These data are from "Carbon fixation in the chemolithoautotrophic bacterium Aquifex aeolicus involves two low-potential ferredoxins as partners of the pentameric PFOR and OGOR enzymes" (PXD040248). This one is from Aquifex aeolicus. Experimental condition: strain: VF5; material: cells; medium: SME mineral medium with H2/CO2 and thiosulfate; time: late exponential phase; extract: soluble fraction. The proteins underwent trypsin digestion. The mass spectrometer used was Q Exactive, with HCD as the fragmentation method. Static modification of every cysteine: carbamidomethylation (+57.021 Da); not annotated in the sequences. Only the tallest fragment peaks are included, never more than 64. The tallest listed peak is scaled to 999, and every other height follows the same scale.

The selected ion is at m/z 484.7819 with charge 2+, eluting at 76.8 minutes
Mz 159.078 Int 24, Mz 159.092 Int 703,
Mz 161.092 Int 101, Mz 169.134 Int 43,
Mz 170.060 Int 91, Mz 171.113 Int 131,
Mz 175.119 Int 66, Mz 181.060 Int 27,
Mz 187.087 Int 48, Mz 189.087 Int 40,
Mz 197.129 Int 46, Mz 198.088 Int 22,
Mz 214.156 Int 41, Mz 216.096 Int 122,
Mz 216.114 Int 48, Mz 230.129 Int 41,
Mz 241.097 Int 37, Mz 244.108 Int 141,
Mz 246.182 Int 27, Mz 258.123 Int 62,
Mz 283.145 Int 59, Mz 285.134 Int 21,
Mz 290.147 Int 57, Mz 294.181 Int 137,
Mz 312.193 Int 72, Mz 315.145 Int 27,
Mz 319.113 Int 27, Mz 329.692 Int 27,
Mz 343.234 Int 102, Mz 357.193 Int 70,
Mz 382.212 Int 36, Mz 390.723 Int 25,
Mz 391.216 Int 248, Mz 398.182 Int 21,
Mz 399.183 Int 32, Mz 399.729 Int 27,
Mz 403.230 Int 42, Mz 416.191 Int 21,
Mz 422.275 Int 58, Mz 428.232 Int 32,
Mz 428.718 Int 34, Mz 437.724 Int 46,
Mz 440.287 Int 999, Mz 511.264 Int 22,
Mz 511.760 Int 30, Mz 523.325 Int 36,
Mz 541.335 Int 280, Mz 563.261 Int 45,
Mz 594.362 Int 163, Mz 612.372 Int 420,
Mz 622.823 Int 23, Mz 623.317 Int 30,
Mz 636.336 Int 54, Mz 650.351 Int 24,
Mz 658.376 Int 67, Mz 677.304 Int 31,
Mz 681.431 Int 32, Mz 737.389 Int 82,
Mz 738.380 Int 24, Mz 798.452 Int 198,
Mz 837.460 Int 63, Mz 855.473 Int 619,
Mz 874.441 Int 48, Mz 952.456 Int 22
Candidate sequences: {"IGWATPPVK": "99%"}
Precursor error: +0.1 ppm; Share of listed intensity explained: 75%; Bonds covered: 7 of 8; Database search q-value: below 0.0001; Protein match: Glycosidase (aq_1142, O67215); Position in protein: 241-249
Marked peaks: 246.18 is y2 | 343.23 is y3 | 440.29 is y4 | 541.34 is y5 | 612.37 is y6 | 798.45 is y7 | 399.73 is y7^2+ | 855.47 is y8 | 171.11 is b2 | 357.19 is b3 | 428.23 is b4 | 422.28 is y4-18 | 523.33 is y5-18 | 594.36 is y6-18 | 390.72 is y7-18^2+ | 391.22 is y7-17^2+ | 837.46 is y8-18 | 511.26 is b5-18 | 169.13 is int PV-28 | 197.13 is int PV | 216.11 is int GW-28 | 230.13 is int WA-28 | 244.11 is int GW | 258.12 is int WA | 294.18 is int PPV | 315.15 is int GWA | 416.19 is int GWAT | 159.09 is immonium W